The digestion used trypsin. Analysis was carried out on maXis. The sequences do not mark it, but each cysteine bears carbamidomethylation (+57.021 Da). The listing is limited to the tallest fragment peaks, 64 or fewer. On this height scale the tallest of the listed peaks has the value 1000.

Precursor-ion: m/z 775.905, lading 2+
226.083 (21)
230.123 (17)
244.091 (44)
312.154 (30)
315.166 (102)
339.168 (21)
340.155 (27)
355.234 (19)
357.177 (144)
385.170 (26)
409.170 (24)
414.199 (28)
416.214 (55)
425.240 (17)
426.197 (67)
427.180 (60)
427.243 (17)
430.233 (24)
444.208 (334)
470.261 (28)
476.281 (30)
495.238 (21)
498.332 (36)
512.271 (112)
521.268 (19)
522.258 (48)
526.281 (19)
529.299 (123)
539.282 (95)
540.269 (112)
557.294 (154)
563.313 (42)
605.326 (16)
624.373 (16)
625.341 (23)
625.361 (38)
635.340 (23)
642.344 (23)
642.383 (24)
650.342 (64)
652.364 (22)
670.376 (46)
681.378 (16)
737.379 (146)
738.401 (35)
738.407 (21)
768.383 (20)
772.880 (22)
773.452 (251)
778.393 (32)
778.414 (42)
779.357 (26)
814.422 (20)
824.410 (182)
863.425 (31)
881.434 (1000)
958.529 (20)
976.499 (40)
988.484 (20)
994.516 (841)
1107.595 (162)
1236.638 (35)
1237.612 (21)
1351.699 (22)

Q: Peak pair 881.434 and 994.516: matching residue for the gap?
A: A residue mass of 113.084, that of leucine or isoleucine (L/I), matches the observed gap of 113.082.

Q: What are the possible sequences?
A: SLNEILGSSSSLTSR
Confidence in the match: very strong, 99%

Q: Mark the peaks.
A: 881.434 = y9; 994.516 = y10; 444.208 = b4; 824.410 = y8; 1107.595 = y11; 557.294 = b5; 737.379 = y7; 357.177 = int(LNE); 529.299 = a5; 540.269 = b5-17; 315.166 = b3; 539.282 = b5-18; 426.197 = b4-18; 650.342 = y6; 427.180 = b4-17; 416.214 = a4; 670.376 = b6; 244.091 = int(NE); 563.313 = y5; 976.499 = y10-18; 1236.638 = y12; 863.425 = y9-18; 476.281 = y4; 470.261 = int(LNEI); 642.383 = a6; 652.364 = b6-18; 339.168 = int(LNE-18); 226.083 = int(NE-18); 988.484 = b10; 814.422 = b8

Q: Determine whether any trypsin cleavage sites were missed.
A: No missed sites.

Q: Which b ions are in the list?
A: b3, b4, b5, b6, b8 and b10.

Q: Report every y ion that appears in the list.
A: y4, y5, y6, y7, y8, y9, y10, y11 and y12.